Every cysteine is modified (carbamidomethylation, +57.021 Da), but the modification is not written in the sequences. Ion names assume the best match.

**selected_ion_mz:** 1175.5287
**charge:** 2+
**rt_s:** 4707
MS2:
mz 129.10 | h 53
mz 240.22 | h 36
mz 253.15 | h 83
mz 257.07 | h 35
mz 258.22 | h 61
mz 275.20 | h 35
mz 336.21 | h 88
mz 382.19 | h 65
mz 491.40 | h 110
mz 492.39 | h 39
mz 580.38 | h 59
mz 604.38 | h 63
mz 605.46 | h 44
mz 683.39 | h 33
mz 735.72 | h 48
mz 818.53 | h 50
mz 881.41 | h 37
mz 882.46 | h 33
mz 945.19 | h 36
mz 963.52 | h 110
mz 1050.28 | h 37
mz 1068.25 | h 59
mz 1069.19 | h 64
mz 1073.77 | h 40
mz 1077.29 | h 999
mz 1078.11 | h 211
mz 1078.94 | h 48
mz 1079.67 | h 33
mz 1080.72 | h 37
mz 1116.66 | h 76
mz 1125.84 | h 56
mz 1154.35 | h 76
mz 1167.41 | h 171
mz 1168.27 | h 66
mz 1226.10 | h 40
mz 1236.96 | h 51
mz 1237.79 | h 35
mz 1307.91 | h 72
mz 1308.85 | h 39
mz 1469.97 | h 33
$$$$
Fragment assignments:
* 275.20 = y2 +QK
* 491.40 = y4 +SE
* 604.38 = y5 +L
* 1079.67 = y9
* 1469.97 = y13
* 336.21 = b3 +TPH
* 580.38 = b5 +DE
* 881.41 = b7 +WD
* 129.10 = y1-H2O
* 258.22 = y2-NH3
* 492.39 = y4 isotope
Suggested sequence: TPHDEWDYAGVNVMMLSEQK (prob. 0.90)
Chemical formula: C102H152N26O34S2 | Intensity explained: 18% | Backbone bonds with an ion: 7 of 19 | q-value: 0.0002 | Measured neutral mass: 2349.043 Da | Residues the ladder does not order: T1-H3, D4-E5, W6-D7, Y8-V11, N12-M15, S17-E18, Q19-K20

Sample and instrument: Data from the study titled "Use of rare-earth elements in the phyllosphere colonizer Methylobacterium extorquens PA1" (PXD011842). Taxon: Methylorubrum extorquens PA1. The digest was prepared with trypsin. Fragmentation: HCD; instrument: Orbitrap Fusion. Fragment masses are of low resolution, good to about 0.5 m/z.